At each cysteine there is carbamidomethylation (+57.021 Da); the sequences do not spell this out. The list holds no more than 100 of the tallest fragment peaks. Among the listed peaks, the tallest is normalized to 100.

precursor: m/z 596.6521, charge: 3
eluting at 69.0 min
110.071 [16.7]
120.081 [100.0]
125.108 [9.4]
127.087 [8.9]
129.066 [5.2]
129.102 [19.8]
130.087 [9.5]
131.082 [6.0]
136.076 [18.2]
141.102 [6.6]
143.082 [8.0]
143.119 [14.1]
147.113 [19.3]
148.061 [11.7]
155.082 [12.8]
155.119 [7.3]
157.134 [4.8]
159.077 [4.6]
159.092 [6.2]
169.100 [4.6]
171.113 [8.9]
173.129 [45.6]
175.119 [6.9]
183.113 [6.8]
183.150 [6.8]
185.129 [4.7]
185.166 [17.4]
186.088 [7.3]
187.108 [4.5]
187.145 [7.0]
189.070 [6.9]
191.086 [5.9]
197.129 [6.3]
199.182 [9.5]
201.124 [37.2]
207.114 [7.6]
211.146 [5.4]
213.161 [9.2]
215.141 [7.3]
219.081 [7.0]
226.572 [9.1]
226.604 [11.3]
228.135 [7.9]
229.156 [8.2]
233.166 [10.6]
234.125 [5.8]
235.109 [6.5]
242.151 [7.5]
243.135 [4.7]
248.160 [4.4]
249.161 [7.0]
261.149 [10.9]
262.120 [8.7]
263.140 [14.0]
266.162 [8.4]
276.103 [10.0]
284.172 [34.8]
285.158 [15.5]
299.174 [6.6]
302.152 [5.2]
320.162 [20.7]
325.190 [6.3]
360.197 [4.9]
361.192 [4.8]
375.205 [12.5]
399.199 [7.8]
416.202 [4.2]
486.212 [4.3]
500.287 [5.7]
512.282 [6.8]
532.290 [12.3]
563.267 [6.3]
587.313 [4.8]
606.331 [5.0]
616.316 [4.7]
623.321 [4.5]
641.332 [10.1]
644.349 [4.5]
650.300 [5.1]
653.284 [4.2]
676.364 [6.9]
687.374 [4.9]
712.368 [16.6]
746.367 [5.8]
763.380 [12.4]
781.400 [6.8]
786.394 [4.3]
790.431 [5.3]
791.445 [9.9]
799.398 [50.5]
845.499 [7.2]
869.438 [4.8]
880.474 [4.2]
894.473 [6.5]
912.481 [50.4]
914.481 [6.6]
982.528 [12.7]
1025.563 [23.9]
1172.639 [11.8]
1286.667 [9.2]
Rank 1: LSMGLNFLLSAELDHK
Match confidence: 99%
Modifications: none | Formula: C80H130N20O24S | Theoretical neutral mass: 1786.9288 Da | Precursor error: +3.2 ppm | Bond coverage: 12 of 15 | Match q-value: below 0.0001 | Measured neutral mass: 1786.934 Da | Stretches of unproven order: L1-S2, M3-L5
Fragment ions:
110.071,imm H
120.081,imm F
129.102,y1-H2O
130.087,y1-NH3
131.082,internal SA-CO
143.119,internal GL-CO
147.113,y1
159.077,internal SA
171.113,internal GL
173.129,a2
183.113,b2-H2O
189.070,internal MG
191.086,internal SM-CO
201.124,b2
215.141,internal EL-CO
219.081,internal SM
228.135,internal LN
234.125,internal NF-CO
243.135,internal EL
262.120,internal NF
266.162,y2-H2O
276.103,internal SMG
284.172,y2
285.158,internal GLN
302.152,internal MGL
375.205,internal LNF
399.199,y3
512.282,y4
616.316,b6
623.321,y5-H2O
641.332,y5
712.368,y6
746.367,b7-NH3
763.380,b7
799.398,y7
894.473,y8-H2O
912.481,y8
1025.563,y9
1172.639,y10
1286.667,y11

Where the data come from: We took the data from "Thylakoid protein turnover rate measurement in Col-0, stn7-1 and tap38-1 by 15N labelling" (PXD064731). The sample comes from Arabidopsis thaliana. Experimental condition: strain: Col-0; genotype: wild type; treatment: 15N metabolic labelling. Digestion enzyme: trypsin. Instrument: Orbitrap Exploris 240; fragmentation: HCD.